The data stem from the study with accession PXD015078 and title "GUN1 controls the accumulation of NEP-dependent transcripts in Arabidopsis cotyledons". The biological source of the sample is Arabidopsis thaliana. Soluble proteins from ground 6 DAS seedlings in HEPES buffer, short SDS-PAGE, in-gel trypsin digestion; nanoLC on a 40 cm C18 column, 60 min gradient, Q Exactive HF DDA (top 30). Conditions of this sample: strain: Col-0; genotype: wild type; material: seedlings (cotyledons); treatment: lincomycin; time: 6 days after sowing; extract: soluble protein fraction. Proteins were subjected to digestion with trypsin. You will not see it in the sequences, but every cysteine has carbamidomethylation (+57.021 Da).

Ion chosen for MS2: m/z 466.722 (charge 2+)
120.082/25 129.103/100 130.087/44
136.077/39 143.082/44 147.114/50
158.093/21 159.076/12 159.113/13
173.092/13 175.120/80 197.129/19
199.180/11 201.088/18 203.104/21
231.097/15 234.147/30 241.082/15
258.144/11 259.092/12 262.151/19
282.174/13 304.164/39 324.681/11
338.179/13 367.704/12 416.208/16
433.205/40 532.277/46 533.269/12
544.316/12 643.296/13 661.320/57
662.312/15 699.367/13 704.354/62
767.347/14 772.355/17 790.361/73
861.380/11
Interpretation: AAEEVEER - confident, 99%
Mods: none
Molecular formula: C37H61N11O17
Matched intensity: 38%
Cleavages seen: 6 of 7
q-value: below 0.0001
Neutral mass: 931.429 Da
Assignments: 143.082 = b2, 158.093 = y1-NH3, 175.120 = y1, 304.164 = y2, 433.205 = y3, 532.277 = y4, 661.320 = y5, 772.355 = y6-H2O, 790.361 = y6